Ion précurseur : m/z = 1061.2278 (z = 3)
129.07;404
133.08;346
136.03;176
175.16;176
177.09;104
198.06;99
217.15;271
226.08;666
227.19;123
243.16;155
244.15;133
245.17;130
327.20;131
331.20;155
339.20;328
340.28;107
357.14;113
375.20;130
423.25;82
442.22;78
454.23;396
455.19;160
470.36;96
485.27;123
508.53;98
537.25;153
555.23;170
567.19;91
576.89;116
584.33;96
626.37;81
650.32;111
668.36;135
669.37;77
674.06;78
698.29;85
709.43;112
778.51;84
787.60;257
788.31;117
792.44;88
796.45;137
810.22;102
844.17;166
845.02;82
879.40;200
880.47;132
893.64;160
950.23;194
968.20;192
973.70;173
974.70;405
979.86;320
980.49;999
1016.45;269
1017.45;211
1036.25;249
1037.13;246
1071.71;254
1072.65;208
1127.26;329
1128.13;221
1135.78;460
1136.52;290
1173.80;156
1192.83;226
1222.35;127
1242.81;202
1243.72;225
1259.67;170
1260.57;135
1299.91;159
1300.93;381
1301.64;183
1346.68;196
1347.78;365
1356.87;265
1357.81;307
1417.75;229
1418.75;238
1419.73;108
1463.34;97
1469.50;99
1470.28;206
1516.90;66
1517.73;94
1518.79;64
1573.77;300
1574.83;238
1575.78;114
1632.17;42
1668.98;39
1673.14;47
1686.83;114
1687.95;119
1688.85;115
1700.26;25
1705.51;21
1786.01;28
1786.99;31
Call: MLPQLDTIQAGDLVIGVASSGVHSNGFSLVR
Probability correct: 0.99
Not ruled out: n/a
Molecular formula: C139H229N39O44S | Monoisotopic mass: 3180.6601 Da | Precursor error: +0.5 ppm | Intensity explained: 37% | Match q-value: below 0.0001 | Species: Xenopus laevis | Order taken from the database: M1-L2, P3-Q4, L5-D6, T7-I8, G11-D12, G16-V17, S20-V22, N25-V30
Peak assignments: 175.16 [y1], 217.15 [a2], 442.22 [a4], 470.36 [b4], 674.06 [y13 2+], 698.29 [b6], 787.60 [y16 2+], 792.44 [y7], 844.17 [y17 2+], 879.40 [y8], 880.47 [y8 iso1], 893.64 [y18 2+], 950.23 [y19 2+], 979.86 [y29 3+], 1016.45 [y9], 1017.45 [y9 iso1], 1036.25 [y21 2+], 1071.71 [y22 2+], 1135.78 [y23 2+], 1242.81 [y25 2+], 1243.72 [b25-H2O 2+], 1259.67 [y12], 1260.57 [y12 iso1], 1346.68 [y13], 1347.78 [y27-H2O 2+], 1356.87 [y27 2+], 1417.75 [y14], 1418.75 [y14 iso1], 1469.50 [y29 2+], 1573.77 [y16], 1574.83 [y16 iso1], 1668.98 [y17-H2O], 1686.83 [y17], 1687.95 [y17 iso1], 1786.01 [y18], 1786.99 [y18 iso1]

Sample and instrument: Biological source: Xenopus laevis. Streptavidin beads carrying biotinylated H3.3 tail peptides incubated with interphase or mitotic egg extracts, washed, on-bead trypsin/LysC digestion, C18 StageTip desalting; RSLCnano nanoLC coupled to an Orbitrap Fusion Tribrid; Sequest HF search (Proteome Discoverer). Recorded for this sample: material: egg extract; extract: biotinylated H3.3 N-terminal tail peptide pull-down, streptavidin beads. enzyme=trypsin. For these spectra the fragmentation method was HCD. Low-resolution MS/MS; allow 0.5 m/z on fragment masses.